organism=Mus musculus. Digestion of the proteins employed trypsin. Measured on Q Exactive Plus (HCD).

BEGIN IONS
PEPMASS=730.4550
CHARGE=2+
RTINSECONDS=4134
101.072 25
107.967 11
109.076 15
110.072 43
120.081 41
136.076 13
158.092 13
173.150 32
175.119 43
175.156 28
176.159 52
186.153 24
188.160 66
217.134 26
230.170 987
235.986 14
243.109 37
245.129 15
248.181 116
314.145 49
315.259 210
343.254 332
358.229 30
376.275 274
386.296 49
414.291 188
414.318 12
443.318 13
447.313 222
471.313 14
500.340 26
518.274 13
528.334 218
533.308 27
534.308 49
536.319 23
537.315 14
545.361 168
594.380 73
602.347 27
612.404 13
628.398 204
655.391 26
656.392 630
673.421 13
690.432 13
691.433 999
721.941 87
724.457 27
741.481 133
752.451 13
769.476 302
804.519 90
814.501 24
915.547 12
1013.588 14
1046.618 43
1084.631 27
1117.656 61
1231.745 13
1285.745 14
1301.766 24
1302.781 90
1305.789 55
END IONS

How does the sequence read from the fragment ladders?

The precursor m/z of 730.4550 at charge 2+ translates to a neutral mass of 1458.895 Da.

y fragments, read from the C-terminus, starting with one water and one proton (19.018):
y1 376.275: +357.257 = K(+229.16)
y2 447.313: +71.038 = A
y3 594.380: +147.067 = F
y4 691.433: +97.053 = P
y5 804.519: +113.086 = L/I
y7 1046.618: +242.099 = a gap (could be N + Q, in either order)
y8 1117.656: +71.038 = A
Last y -> MH+ (whole peptide): 342.25 = L/I with the terminal +229.16

Start at 1.007 (a proton) and follow the b series from the N-terminus:
b1 343.254: +342.247 = L/I with the terminal +229.16
b2 414.291: +71.037 = A
b3 528.334: +114.043 = N
b4 656.392: +128.058 = Q
b5 769.476: +113.084 = L/I
b7 1013.588: +244.112 = a gap (could be F + P, or L/I + M, in either order)
b8 1084.631: +71.043 = A
From the end of the b ladder to the whole peptide (MH+, less water): 357.26 = K(+229.16)

For the matched peptide, [+229.1629]-LANQIPFAK[+229.1629], the calculated mass is 1458.896 Da. The steps do not tell L from I, so the letters chosen there are not shown by the ladders.

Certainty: 99%
Peak assignments: immonium Q at 101.072, immonium F at 120.081, internal PF-CO at 217.134, whole tag at 230.170, internal NQ at 243.109, internal PF at 245.129, internal ANQ at 314.145, a(1) at 315.259, b(1) at 343.254, y(1) at 376.275, a(2) at 386.296, b(2) at 414.291, y(2) at 447.313, a(3) at 500.340, b(3) at 528.334, y(3) at 594.380, a(4) at 628.398, b(4) at 656.392, y(4)-H2O at 673.421, y(4) at 691.433, precursor-NH3++ at 721.941, a(5) at 741.481, b(5)-NH3 at 752.451, b(5) at 769.476, y(5) at 804.519, y(6)-NH3 at 915.547, b(7) at 1013.588, y(7) at 1046.618, b(8) at 1084.631, y(8) at 1117.656